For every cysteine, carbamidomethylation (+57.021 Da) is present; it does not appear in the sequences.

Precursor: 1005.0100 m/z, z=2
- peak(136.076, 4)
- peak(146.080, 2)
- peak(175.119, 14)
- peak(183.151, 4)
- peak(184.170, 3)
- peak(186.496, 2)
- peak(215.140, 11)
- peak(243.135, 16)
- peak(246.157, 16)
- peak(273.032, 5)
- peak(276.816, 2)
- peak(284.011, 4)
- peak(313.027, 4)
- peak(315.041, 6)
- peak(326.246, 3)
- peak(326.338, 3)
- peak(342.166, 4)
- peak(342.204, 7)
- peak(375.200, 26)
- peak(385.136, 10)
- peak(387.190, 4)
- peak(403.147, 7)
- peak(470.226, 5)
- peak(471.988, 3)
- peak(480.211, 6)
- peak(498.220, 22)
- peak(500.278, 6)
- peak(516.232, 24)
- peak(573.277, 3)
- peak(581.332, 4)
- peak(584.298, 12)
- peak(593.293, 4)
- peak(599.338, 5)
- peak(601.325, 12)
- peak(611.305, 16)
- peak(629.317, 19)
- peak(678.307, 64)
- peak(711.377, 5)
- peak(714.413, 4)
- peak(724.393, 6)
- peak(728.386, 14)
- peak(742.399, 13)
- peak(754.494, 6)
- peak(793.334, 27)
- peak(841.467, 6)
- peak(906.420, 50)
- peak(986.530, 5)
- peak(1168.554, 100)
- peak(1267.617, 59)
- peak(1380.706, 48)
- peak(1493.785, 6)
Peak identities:
175.119 y1 +R
246.157 y2 +A
375.200 y3 +E
678.307 y6 +STD
793.334 y7 +D
906.420 y8 +L
1168.554 y10 +YV
1267.617 y11 +V
1380.706 y12 +L
1493.785 y13 +I
243.135 b2 +LE
516.232 b5 +GTD
629.317 b6 +I
742.399 b7 +L
841.467 b8 +V
498.220 b5-H2O
611.305 b6-H2O
724.393 b7-H2O
986.530 b9-H2O
215.140 a2
601.325 a6
326.246 int. ILV
342.204 int. DIL
387.190 int. GTDI
403.147 int. EGTD
136.076 imm Y
Candidate: LEGTDILVYVLDSTDEAR, 0.99
Mods: none; Calculated monoisotopic mass: 2008.0001 Da; Precursor error: +2.7 ppm; Share of listed intensity explained: 82%; Bond coverage: 11 of 17; Organism: Homo sapiens; Stretches of unproven order: L1-E2, G3-D5, Y9-V10, S13-D15

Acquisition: The sample was prepared from Homo sapiens. Tandem mass spectra were obtained by HCD.